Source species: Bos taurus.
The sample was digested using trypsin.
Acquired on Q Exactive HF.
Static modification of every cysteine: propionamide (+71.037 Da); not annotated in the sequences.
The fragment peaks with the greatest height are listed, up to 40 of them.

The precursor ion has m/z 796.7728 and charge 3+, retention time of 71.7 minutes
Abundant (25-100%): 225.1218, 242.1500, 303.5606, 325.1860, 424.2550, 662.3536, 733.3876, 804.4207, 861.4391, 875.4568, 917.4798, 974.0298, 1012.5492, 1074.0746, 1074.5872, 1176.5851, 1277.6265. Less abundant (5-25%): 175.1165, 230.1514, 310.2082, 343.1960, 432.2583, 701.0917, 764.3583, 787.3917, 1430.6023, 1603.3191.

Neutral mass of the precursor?
2387.297 Da. Working: subtract the proton mass 1.00728 from the m/z, then multiply by 3.

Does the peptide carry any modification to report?
No, nothing to report.

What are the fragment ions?
y3 +WVK = 432.26 | y5 +TE = 662.35 | y6 +A = 733.39 | y7 +A = 804.42 | y8 +A = 875.46 | y11 +DSV = 1176.59 | y12 +T = 1277.63 | y17^2 = 917.48 | y18^2 +I = 974.03 | y20^2 +TV = 1074.07 | b2 +LQ = 242.15 | b3 +T = 343.20 | y7-NH3 = 787.39 | b2-NH3 = 225.12 | b3-H2O = 325.19 | b4-H2O = 424.26

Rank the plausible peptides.
LQTVILDVTKTDSVAAATEWVK
Confidence in the match: confident, 99%